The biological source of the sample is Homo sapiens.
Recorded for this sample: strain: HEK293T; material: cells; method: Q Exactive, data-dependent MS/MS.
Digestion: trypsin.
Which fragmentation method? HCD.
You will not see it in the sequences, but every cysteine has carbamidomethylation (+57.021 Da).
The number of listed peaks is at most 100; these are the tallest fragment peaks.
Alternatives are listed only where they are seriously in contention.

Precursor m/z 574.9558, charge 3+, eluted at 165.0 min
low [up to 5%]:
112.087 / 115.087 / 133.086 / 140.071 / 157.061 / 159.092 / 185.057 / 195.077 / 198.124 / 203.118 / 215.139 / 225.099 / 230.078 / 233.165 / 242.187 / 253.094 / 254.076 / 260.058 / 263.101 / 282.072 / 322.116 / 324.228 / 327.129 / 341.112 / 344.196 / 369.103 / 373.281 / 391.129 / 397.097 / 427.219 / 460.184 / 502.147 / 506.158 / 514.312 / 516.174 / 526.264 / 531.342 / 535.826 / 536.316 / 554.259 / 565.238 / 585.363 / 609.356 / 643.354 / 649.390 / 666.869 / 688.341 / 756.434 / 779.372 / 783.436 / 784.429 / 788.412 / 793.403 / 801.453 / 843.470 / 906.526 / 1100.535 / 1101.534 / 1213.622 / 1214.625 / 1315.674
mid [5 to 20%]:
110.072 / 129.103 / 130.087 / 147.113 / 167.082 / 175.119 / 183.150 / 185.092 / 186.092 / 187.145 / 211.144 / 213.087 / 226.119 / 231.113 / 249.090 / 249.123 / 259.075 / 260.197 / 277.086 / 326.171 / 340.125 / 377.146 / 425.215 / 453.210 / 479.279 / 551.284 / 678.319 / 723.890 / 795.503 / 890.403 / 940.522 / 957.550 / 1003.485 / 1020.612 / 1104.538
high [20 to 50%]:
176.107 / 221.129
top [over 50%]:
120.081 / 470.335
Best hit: M(+15.99)ENDFLPSLELSRR
Estimated confidence: high, 99%
Modifications: oxidation on M1
Elemental formula: C73H119N21O25S
Precursor mass error: +2.8 ppm
Intensity explained: 31%
Bond coverage: 8 of 13
Protein's organism: Homo sapiens
Order not shown by the fragments: P7-E10, L11-R13
Fragment ions: 112.087 is Imm-R-NH3, 120.081 is Imm-F, 175.119 is y1, 213.087 is b2-CH4SO, 249.090 is a2, 259.075 is b2-H2O, 277.086 is b2, 327.129 is b3-CH4SO, 377.146 is internal NDF, 391.129 is b3, 427.219 is internal PSLE, 479.279 is y8^2+, 506.158 is b4, 514.312 is y4-NH3, 531.342 is y4, 535.826 is y9^2+, 609.356 is y10^2+, 643.354 is y5-NH3, 666.869 is y11^2+, 723.890 is y12^2+, 756.434 is y6-NH3, 788.412 is y13^2+, 843.470 is y7-NH3, 940.522 is y8-NH3, 957.550 is y8